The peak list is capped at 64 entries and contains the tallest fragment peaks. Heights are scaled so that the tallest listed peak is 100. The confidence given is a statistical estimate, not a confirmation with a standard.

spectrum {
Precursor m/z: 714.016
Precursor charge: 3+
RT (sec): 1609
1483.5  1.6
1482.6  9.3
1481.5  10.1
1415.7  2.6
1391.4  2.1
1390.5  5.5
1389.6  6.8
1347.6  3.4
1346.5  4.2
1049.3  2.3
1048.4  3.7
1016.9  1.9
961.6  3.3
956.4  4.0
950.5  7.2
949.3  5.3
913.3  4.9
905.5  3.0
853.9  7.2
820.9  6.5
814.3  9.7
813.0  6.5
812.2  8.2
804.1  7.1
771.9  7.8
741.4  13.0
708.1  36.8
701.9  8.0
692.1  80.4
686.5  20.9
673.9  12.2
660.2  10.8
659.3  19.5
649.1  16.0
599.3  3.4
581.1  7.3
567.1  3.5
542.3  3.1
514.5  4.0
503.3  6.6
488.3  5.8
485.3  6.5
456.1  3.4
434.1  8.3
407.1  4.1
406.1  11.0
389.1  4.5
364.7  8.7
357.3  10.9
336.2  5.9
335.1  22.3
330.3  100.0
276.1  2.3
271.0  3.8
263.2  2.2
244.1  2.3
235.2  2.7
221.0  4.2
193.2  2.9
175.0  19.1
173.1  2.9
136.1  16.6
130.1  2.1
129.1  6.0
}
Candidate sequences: {"YGNVVHLYERDC(diox)SIQRR": "probable, 85%"}
Molecular formula: C90H142N30O29S; Theoretical neutral mass: 2139.0280 Da; Matched intensity: 49%; Bonds covered: 7 of 16; Protein: Pyruvate carboxylase (LOC108715122, A0A1L8GCZ4); Position in protein: 254-270; Taxon: Xenopus laevis; Measured neutral mass: 2139.026 Da
Marked peaks: {"y1": 175.0, "y5": 659.3, "y5(2+)": 330.3, "y13(2+)": 853.9, "b2": 221.0, "b3": 335.1, "b4": 434.1, "b11": 1346.5, "b11(2+)": 673.9, "b12": 1481.5, "b12(2+)": 741.4, "b15(2+)": 905.5, "a4": 406.1, "prec-18(3+)": 708.1, "imm. Y": 136.1, "y5+i": 660.2, "b11+i": 1347.6, "b12+i": 1482.6}

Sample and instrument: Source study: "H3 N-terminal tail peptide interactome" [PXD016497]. The sample comes from Xenopus laevis. The sample: material: egg extract; extract: biotinylated H3.3 N-terminal tail peptide pull-down, streptavidin beads. enzyme=trypsin. Peptides were fragmented with HCD and the spectra were recorded on Orbitrap Fusion. Fragment m/z values are accurate only to about 0.5.